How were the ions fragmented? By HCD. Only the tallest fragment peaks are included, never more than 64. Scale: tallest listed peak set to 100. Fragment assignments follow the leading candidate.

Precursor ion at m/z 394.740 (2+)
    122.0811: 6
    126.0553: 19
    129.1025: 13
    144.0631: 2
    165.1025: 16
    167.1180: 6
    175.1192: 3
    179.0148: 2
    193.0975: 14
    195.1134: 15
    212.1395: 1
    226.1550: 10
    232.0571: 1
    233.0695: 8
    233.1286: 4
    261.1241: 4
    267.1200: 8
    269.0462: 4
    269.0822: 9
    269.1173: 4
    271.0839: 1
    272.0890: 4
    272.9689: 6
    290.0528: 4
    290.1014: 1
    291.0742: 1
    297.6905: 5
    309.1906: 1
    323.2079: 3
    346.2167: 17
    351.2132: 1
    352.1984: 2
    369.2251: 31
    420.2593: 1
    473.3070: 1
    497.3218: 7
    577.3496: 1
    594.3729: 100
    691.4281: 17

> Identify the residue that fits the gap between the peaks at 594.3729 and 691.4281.
They sit 97.0552 apart, and that matches proline (P) (residue mass 97.0528).

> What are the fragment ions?
y1+ +R 175.1192; y3+ +PP 369.2251; y4+ +K 497.3218; y5+ +P 594.3729; y5++ 297.6905; y6+ +P 691.4281; y6++ 346.2167; b2+ +PP 195.1134; b4+ +PK 420.2593; y3-H2O+ 351.2132; y3-NH3+ 352.1984; y5-NH3+ 577.3496; a2+ 167.1180; int PK 226.1550; int PPK 323.2079

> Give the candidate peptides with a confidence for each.
PPPKPPR
P(correct): 90%
Runners-up: none close

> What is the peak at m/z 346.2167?
The peak at m/z 346.2167 is y6++: the last 6 residues (PPKPPR), charge 2+.

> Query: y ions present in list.
y1, y3, y4, y5 and y6.

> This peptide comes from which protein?
[F-actin]-monooxygenase MICAL1 (MICAL1, Q8TDZ2), residues 829 to 835 (not unique: other genes encoding it, 3).

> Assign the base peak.
It is y5+ at m/z 594.3729: the last 5 residues (PKPPR), charge 1+.